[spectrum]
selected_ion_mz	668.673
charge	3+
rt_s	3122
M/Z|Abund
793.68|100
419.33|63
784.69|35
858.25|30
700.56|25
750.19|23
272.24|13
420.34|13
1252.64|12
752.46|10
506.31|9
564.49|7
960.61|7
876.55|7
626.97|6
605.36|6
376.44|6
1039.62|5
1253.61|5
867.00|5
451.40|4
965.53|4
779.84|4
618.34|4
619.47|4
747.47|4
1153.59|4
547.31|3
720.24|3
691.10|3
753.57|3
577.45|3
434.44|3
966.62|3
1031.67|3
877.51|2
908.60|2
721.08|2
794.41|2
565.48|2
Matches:
#1 (+304.21)-EIAEEYGGVM(+15.99)VSFPR, 0.99
PTMs: an iTRAQ 8-plex tag on the N-terminus and oxidation on M10
Theoretical neutral mass: 2002.9977 Da
Cleavages seen: 12 of 14
Protein: Vigilin (Hdlbp, Q9Z1A6)
Location: 825-839
Measured neutral mass: 2002.997 Da
Order taken from the database: A3-E4, P14-R15
Assigned peaks:
272.24 → y2 +PR
419.33 → y3 +F
506.31 → y4 +S
605.36 → y5 +V
752.46 → y6 +M(+15.99)
908.60 → y8 +GV
965.53 → y9 +G
434.44 → b1 +(+304.21)-E
547.31 → b2 +I
747.47 → b4 +AE
876.55 → b5 +E
1039.62 → b6 +Y
1153.59 → b8 +GG
577.45 → b8++
1252.64 → b9 +V
626.97 → b9++
700.56 → b10++ +M(+15.99)
750.19 → b11++ +V
793.68 → b12++ +S
867.00 → b13++ +F
784.69 → b12-H2O++
858.25 → b13-H2O++
420.34 → y3 isotope
753.57 → y6 isotope
877.51 → b5 isotope
966.62 → y9 isotope
1253.61 → b9 isotope

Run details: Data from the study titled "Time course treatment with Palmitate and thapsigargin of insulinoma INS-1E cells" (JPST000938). Sampled organism(s): Rattus rattus. The sample: material: INS-1E insulinoma cells; strain: INS-1E. The digesting enzyme was trypsin. Fragmentation was carried out by CID, with LTQ Orbitrap Velos as the instrument. Fragment tolerance: 0.5 m/z.